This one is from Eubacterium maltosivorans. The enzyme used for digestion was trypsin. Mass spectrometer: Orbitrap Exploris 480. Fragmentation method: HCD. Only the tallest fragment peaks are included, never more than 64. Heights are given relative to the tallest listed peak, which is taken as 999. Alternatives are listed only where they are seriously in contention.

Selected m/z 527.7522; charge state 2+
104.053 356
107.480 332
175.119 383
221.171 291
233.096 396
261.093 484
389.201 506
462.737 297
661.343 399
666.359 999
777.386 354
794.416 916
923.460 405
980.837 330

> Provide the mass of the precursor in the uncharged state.
Result 1053.490 Da; calc: (m/z − 1.00728) × 2.

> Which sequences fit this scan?
MEQSFKER (prob. 99%)

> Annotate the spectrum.
666.359 y(5) | 794.416 y(6) | 389.201 y(6)-NH3 2+ | 261.093 b(2) | 923.460 y(7) | 233.096 a(2) | 175.119 y(1) | 104.053 imm(M) | 777.386 y(6)-NH3

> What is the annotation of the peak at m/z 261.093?
The ion observed at m/z 261.093 is b(2). It represents the first 2 residues (ME), charge 1+.